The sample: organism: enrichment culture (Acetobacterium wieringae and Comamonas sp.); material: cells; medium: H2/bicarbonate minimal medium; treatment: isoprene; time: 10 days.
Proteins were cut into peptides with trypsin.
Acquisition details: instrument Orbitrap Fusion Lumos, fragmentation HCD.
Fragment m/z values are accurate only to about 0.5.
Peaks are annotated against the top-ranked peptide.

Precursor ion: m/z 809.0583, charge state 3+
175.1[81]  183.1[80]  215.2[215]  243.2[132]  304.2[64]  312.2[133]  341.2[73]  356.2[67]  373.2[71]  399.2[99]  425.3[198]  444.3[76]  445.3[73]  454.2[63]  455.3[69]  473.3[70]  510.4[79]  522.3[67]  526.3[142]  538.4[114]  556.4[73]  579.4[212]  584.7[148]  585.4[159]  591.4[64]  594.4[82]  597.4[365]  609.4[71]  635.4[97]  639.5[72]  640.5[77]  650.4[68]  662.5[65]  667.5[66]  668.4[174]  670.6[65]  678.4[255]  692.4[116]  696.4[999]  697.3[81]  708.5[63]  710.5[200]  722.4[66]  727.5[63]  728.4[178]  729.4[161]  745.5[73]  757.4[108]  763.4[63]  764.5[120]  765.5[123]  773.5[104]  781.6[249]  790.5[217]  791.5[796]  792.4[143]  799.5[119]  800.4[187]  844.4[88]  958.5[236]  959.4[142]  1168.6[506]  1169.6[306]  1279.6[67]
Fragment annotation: 215.2 -> a2 | 243.2 -> b2 | 356.2 -> b3 | 399.2 -> y3 | 425.3 -> b4-H2O | 556.4 -> b11-H2O++ | 584.7 -> y11++ | 585.4 -> y5 | 710.5 -> b7-H2O | 728.4 -> b7 | 757.4 -> y7 | 791.5 -> b15++ | 844.4 -> y8 | 958.5 -> y9 | 959.4 -> y9 M+1 | 1168.6 -> y11 | 1169.6 -> y11 M+1 | 1279.6 -> y12-NH3
Proposed sequence: EIISNNGQTTAQPINSGDSVHDK
Confidence: 0.90
Calculated mass: 2424.1517 Da
Mass error: +0.6 ppm
Explained intensity: 39%
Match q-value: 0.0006
Precursor neutral mass: 2424.153 Da
Stretches of unproven order: E1-I2, S4-G7, Q8-Q12, P13-I14, G17-D18, S19-V20, H21-K23